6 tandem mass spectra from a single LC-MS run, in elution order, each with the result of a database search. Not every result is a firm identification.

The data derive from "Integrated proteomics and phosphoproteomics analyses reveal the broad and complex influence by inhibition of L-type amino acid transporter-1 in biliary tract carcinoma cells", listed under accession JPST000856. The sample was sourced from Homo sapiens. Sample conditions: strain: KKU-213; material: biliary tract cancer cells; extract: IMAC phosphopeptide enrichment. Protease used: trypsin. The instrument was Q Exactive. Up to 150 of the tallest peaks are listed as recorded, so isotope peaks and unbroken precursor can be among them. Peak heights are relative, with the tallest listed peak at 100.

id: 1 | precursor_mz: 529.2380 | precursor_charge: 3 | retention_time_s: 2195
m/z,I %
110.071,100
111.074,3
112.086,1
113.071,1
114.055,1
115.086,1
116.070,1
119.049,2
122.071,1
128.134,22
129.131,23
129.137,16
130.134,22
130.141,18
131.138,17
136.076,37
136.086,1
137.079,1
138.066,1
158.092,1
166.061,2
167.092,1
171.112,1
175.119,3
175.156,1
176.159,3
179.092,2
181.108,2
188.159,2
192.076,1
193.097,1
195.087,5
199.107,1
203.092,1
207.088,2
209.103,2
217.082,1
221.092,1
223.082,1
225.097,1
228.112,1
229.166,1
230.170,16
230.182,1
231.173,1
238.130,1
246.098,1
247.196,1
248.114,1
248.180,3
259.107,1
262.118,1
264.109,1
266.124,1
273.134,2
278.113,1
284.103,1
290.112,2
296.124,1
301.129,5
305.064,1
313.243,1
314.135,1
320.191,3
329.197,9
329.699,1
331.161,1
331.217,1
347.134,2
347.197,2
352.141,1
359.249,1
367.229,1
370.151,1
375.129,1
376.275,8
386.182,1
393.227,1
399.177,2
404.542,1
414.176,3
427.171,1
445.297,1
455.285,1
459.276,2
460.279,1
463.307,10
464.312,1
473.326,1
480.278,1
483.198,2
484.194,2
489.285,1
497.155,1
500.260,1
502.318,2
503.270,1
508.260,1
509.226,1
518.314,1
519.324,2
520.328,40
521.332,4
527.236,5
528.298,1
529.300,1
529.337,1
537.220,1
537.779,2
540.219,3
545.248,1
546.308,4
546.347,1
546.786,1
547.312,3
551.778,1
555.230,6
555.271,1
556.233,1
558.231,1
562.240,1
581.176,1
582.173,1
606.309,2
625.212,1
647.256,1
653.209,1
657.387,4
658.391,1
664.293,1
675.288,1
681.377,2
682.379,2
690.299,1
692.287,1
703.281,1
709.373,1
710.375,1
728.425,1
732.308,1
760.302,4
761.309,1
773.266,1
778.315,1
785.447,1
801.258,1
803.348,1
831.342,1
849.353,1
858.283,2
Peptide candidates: {"(+42.01)-AYHS(+79.97)GYGAHGSK(+229.16)": "very high"}
Ions assigned:
* 376.275 = y1
* 463.307 = y2
* 520.328 = y3
* 657.387 = y4
* 329.197 = y4^2
* 728.425 = y5
* 785.447 = y6
* 393.227 = y6^2
* 503.270 = y8^2
* 114.055 = b1
* 414.176 = b3
* 581.176 = b4
* 801.258 = b6
* 858.283 = b7
* 359.249 = y1-NH3
* 445.297 = y2-H2O
* 502.318 = y3-H2O
* 320.191 = y4-H2O^2
* 537.779 = y9-H3PO4^2
* 606.309 = y10-H3PO4^2
* 259.107 = b2-H2O
* 483.198 = b4-H3PO4
* 540.219 = b5-H3PO4
* 703.281 = b6-H3PO4
* 352.141 = b6-H3PO4^2
* 760.302 = b7-H3PO4
* 831.342 = b8-H3PO4
* 386.182 = a3
* 773.266 = a6
* 167.092 = HG-CO internal
* 181.108 = AH-CO internal
* 193.097 = GY-CO internal
* 195.087 = HG internal
* 209.103 = AH internal
* 221.092 = GY internal
* 266.124 = GAH internal
* 273.134 = YH-CO internal
* 278.113 = GYG internal
* 301.129 = YH internal
* 305.064 = HS(+79.97) internal
* 110.071 = imm H
* 136.076 = imm Y
* 230.170 = tag ion
* 128.134 = reporter
* 129.131 = reporter
* 129.137 = reporter
* 130.134 = reporter
* 130.141 = reporter
* 131.138 = reporter
* 111.074 = imm H M+1
* 137.079 = imm Y M+1
* 231.173 = tag ion M+1
* 329.699 = y4^2 M+1
* 464.312 = y2 M+1
* 521.332 = y3 M+1
* 658.391 = y4 M+1
* 761.309 = b7-H3PO4 M+1

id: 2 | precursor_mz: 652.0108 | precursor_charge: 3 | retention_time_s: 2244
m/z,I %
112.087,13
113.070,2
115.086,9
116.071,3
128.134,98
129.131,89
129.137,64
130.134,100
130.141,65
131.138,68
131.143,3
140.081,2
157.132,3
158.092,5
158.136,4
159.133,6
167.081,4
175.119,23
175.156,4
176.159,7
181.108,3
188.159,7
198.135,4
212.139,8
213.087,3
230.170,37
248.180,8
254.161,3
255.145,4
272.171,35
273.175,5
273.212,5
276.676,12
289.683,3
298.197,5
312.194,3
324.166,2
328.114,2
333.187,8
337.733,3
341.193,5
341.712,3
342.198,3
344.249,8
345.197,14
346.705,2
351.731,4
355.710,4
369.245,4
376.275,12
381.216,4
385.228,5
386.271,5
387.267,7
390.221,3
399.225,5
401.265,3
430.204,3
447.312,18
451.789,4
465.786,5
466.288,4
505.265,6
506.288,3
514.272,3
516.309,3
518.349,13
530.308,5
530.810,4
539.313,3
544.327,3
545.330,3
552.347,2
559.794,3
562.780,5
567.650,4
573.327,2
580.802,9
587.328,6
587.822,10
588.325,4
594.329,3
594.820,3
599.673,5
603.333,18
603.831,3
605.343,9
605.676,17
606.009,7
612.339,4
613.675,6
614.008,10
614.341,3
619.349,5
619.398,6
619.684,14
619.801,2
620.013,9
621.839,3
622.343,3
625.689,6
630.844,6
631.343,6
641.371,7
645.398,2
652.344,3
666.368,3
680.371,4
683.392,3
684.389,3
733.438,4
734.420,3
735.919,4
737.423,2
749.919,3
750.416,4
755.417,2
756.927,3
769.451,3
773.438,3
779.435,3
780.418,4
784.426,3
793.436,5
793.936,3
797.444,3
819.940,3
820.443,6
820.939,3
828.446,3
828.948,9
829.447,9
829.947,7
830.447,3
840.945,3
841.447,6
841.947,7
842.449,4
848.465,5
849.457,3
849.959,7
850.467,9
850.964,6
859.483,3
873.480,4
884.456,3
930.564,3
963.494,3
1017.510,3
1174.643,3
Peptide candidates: {"(+229.16)-DK(+229.16)VEENSVRS(+79.97)PR": "very high"}
Ions assigned:
* 175.119 = y1
* 272.171 = y2
* 345.197 = b1
* 351.731 = b2^2
* 401.265 = b3^2
* 930.564 = b4
* 465.786 = b4^2
* 530.308 = b5^2
* 587.328 = b6^2
* 630.844 = b7^2
* 158.092 = y1-NH3
* 254.161 = y2-H2O
* 255.145 = y2-NH3
* 341.193 = y3-H3PO4
* 683.392 = y6-H3PO4
* 399.225 = y7-H3PO4^2
* 621.839 = b7-H2O^2
* 749.919 = b9-NH3^2
* 619.349 = precursor-H3PO4^3
* 112.087 = imm R-NH3
* 230.170 = tag ion
* 128.134 = reporter
* 129.131 = reporter
* 129.137 = reporter
* 130.134 = reporter
* 130.141 = reporter
* 131.138 = reporter
* 131.143 = reporter
* 273.175 = y2 M+1
* 466.288 = b4^2 M+1
* 530.810 = b5^2 M+1
* 622.343 = b7-H2O^2 M+1
* 631.343 = b7^2 M+1
* 684.389 = y6-H3PO4 M+1
* 750.416 = b9-NH3^2 M+1

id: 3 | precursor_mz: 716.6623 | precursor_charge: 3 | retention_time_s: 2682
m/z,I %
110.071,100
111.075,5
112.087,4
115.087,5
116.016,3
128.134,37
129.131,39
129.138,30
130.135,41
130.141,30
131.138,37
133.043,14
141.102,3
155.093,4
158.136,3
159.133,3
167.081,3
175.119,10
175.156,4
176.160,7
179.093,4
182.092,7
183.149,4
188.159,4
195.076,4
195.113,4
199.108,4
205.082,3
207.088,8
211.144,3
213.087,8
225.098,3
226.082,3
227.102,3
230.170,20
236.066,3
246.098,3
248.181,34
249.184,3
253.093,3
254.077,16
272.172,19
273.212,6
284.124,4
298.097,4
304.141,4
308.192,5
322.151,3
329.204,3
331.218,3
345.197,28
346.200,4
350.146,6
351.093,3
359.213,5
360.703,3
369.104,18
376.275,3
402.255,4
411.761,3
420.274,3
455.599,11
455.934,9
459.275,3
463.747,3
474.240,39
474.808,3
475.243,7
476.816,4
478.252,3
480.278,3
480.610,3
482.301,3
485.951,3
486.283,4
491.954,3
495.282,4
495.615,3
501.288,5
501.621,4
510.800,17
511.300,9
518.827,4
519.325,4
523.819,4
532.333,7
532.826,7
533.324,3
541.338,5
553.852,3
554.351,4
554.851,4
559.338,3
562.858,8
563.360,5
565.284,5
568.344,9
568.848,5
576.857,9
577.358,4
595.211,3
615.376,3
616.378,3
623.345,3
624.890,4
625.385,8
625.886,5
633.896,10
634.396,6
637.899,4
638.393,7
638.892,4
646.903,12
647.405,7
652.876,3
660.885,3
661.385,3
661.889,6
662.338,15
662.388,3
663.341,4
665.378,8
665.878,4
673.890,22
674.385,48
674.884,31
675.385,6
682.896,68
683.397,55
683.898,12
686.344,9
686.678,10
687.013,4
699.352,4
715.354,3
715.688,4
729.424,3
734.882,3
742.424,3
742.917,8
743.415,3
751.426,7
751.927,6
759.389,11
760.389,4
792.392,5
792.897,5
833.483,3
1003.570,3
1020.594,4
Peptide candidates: {"(+229.16)-DRRPLLTAPDHC(+57.02)S(+79.97)DDA": "very high"}
Ions assigned:
* 205.082 = y2
* 345.197 = b1
* 329.204 = b3^2
* 541.338 = b7^2
* 576.857 = b8^2
* 625.385 = b9^2
* 682.896 = b10^2
* 751.426 = b11^2
* 482.301 = b6-NH3^2
* 532.333 = b7-H2O^2
* 532.826 = b7-NH3^2
* 568.344 = b8-NH3^2
* 616.378 = b9-H2O^2
* 673.890 = b10-H2O^2
* 674.385 = b10-NH3^2
* 742.424 = b11-H2O^2
* 742.917 = b11-NH3^2
* 284.124 = APD internal
* 350.146 = PDH internal
* 110.071 = imm H
* 112.087 = imm R-NH3
* 133.043 = imm C(cam)
* 230.170 = tag ion
* 128.134 = reporter
* 129.131 = reporter
* 129.138 = reporter
* 130.135 = reporter
* 130.141 = reporter
* 131.138 = reporter
* 111.075 = imm H M+1
* 346.200 = b1 M+1
* 533.324 = b7-NH3^2 M+1
* 568.848 = b8-NH3^2 M+1
* 577.358 = b8^2 M+1
* 625.886 = b9^2 M+1
* 674.884 = b10-NH3^2 M+1
* 675.385 = b10-NH3^2 M+2
* 683.397 = b10^2 M+1
* 683.898 = b10^2 M+2
* 743.415 = b11-NH3^2 M+1
* 751.927 = b11^2 M+1

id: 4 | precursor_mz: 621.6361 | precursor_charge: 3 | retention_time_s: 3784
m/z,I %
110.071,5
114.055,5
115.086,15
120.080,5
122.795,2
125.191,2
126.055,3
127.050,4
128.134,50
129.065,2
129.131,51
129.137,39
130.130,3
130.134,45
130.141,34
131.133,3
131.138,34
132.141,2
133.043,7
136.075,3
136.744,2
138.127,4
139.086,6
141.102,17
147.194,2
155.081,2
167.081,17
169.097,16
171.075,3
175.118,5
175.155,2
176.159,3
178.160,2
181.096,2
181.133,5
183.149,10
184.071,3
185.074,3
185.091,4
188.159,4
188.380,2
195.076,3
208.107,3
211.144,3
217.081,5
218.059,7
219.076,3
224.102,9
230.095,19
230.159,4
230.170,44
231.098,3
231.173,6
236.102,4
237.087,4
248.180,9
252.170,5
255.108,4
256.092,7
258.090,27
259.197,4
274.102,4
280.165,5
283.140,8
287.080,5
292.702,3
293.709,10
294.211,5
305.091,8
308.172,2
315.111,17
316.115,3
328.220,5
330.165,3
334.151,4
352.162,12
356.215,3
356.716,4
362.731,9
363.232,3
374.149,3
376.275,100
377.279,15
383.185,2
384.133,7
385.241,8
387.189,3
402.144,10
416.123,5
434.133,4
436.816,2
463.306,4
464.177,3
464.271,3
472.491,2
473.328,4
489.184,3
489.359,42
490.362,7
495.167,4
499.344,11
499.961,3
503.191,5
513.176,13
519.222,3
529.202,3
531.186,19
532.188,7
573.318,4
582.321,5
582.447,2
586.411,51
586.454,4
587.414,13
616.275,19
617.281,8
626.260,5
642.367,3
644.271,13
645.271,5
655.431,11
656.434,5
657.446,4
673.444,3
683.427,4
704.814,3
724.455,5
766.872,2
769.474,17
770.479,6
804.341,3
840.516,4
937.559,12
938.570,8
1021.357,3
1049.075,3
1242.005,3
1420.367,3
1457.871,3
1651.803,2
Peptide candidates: {"(+42.01)-AAPC(+57.02)GSELPANS(+79.97)PLK(+229.16)": "very high"}
Ions assigned:
* 376.275 = y1
* 489.359 = y2
* 586.411 = y3
* 293.709 = y3^2
* 114.055 = b1
* 185.091 = b2
* 655.431 = y4-H3PO4
* 328.220 = y4-H3PO4^2
* 769.474 = y5-H3PO4
* 385.241 = y5-H3PO4^2
* 840.516 = y6-H3PO4
* 937.559 = y7-H3PO4
* 167.081 = b2-H2O
* 256.092 = GSE-H2O internal
* 274.102 = GSE internal
* 283.140 = PAN internal
* 287.080 = C(+57.02)GS-H2O internal
* 305.091 = C(+57.02)GS internal
* 315.111 = PC(+57.02)G internal
* 330.165 = SEL internal
* 387.189 = GSEL internal
* 402.144 = PC(+57.02)GS internal
* 434.133 = C(+57.02)GSE internal
* 531.186 = PC(+57.02)GSE internal
* 644.271 = PC(+57.02)GSEL internal
* 133.043 = imm C(cam)
* 230.170 = tag ion
* 128.134 = reporter
* 129.131 = reporter
* 129.137 = reporter
* 130.130 = reporter
* 130.134 = reporter
* 130.141 = reporter
* 131.133 = reporter
* 131.138 = reporter
* 132.141 = reporter M+1
* 231.173 = tag ion M+1
* 294.211 = y3^2 M+1
* 316.115 = PC(+57.02)G internal M+1
* 377.279 = y1 M+1
* 490.362 = y2 M+1
* 532.188 = PC(+57.02)GSE internal M+1
* 587.414 = y3 M+1
* 645.271 = PC(+57.02)GSEL internal M+1
* 656.434 = y4-H3PO4 M+1
* 770.479 = y5-H3PO4 M+1
* 938.570 = y7-H3PO4 M+1

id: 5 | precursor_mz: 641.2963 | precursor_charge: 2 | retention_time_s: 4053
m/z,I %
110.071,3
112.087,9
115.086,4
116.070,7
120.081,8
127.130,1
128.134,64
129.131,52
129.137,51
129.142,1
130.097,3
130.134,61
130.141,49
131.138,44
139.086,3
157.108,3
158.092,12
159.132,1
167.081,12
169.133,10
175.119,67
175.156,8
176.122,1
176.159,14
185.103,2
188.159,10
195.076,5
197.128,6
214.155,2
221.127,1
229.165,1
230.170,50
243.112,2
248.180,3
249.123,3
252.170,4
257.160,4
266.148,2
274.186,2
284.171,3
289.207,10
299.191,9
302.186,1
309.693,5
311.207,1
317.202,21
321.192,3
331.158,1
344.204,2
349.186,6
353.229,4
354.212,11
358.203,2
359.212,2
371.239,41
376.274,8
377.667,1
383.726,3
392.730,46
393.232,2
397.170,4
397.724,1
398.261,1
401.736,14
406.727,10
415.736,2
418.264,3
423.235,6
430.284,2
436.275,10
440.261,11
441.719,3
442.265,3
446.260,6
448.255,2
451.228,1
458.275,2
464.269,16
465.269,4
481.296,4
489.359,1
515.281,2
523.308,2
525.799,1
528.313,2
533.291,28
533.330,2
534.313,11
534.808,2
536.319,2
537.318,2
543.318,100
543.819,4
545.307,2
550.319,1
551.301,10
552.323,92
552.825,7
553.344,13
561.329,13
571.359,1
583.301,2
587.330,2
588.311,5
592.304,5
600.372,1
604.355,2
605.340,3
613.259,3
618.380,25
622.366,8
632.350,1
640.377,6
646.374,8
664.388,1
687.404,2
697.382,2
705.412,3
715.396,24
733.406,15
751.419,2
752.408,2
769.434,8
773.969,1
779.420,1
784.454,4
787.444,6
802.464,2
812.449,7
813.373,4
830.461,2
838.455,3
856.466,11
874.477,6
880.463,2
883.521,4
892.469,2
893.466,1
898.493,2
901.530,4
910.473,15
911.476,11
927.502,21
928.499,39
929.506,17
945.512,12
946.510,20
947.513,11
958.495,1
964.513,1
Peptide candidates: {"(+229.16)-SFS(+79.97)IS(+79.97)PVR": "moderate", "(+229.16)-S(+79.97)FSIS(+79.97)PVR": "very low"}
Ions assigned (best match):
* 175.119 = y1
* 274.186 = y2
* 371.239 = y3
* 317.202 = b1
* 464.269 = b2
* 157.108 = y1-H2O
* 158.092 = y1-NH3
* 257.160 = y2-NH3
* 353.229 = y3-H2O
* 354.212 = y3-NH3
* 440.261 = y4-H3PO4
* 553.344 = y5-H3PO4
* 446.260 = b2-H2O
* 533.291 = b3-H3PO4
* 613.259 = b3-H2O
* 646.374 = b4-H3PO4
* 813.373 = b5-H3PO4
* 289.207 = a1
* 436.275 = a2
* 592.304 = precursor-H3PO4^2
* 112.087 = imm R-NH3
* 120.081 = imm F
* 230.170 = tag ion
* 127.130 = reporter
* 128.134 = reporter
* 129.131 = reporter
* 129.137 = reporter
* 129.142 = reporter
* 130.134 = reporter
* 130.141 = reporter
* 131.138 = reporter
* 176.122 = y1 M+1
* 465.269 = b2 M+1

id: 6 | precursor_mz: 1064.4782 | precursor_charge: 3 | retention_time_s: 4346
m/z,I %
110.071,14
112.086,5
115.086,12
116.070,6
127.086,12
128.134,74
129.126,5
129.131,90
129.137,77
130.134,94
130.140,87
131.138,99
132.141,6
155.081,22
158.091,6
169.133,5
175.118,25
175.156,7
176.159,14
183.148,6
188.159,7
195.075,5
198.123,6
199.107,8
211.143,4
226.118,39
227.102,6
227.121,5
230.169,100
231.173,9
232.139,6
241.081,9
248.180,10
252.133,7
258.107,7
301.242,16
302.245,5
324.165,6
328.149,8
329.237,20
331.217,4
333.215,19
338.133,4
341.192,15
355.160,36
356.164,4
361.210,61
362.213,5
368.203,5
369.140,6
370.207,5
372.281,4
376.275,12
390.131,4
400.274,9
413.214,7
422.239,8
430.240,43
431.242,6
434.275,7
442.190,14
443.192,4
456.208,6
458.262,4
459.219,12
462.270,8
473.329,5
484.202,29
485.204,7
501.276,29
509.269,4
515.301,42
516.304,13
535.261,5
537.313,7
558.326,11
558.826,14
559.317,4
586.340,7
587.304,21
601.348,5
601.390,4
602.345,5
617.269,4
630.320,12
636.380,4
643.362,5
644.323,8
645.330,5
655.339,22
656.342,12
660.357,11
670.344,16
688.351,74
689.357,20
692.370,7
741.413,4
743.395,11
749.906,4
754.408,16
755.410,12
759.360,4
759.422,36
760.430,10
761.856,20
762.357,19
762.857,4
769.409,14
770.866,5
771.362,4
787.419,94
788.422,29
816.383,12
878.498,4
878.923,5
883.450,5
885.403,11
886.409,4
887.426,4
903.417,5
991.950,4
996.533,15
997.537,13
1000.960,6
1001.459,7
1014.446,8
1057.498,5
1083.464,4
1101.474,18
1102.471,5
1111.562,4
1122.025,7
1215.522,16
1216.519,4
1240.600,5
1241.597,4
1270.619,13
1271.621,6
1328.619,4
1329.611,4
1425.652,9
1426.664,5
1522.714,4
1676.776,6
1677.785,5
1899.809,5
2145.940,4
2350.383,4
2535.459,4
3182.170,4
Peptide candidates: {"(+229.16)-MPETVPQEEM(+15.99)PGPPLNSES(+79.97)GEEAPTGR": "low", "(+229.16)-MPETVPQEEM(+15.99)PGPPLNS(+79.97)ESGEEAPTGR": "low"}
Ions assigned (best match):
* 175.118 = y1
* 232.139 = y2
* 430.240 = y4
* 501.276 = y5
* 630.320 = y6
* 759.360 = y7
* 816.383 = y8
* 361.210 = b1
* 458.262 = b2
* 587.304 = b3
* 688.351 = b4
* 787.419 = b5
* 1270.619 = b9
* 158.091 = y1-NH3
* 413.214 = y4-NH3
* 885.403 = y9-H3PO4
* 1014.446 = y10-H3PO4
* 1101.474 = y11-H3PO4
* 1215.522 = y12-H3PO4
* 1425.652 = y14-H3PO4
* 1522.714 = y15-H3PO4
* 761.856 = y15-H3PO4^2
* 1676.776 = y17-H3PO4
* 670.344 = b4-H2O
* 769.409 = b5-H2O
* 333.215 = a1
* 660.357 = a4
* 759.422 = a5
* 252.133 = PGP internal
* 328.149 = PET internal
* 355.160 = PQE internal
* 422.239 = PPLN internal
* 462.270 = PGPPL internal
* 484.202 = PQEE internal
* 509.269 = PPLNS internal
* 112.086 = imm R-NH3
* 230.169 = tag ion
* 128.134 = reporter
* 129.126 = reporter
* 129.131 = reporter
* 129.137 = reporter
* 130.134 = reporter
* 130.140 = reporter
* 131.138 = reporter
* 132.141 = reporter M+1
* 231.173 = tag ion M+1
* 356.164 = PQE internal M+1
* 362.213 = b1 M+1
* 431.242 = y4 M+1
* 485.204 = PQEE internal M+1
* 689.357 = b4 M+1
* 760.430 = a5 M+1
* 762.357 = y15-H3PO4^2 M+1
* 762.857 = y15-H3PO4^2 M+2
* 788.422 = b5 M+1
* 886.409 = y9-H3PO4 M+1
* 1102.471 = y11-H3PO4 M+1
* 1216.519 = y12-H3PO4 M+1
* 1271.621 = b9 M+1
* 1426.664 = y14-H3PO4 M+1
* 1677.785 = y17-H3PO4 M+1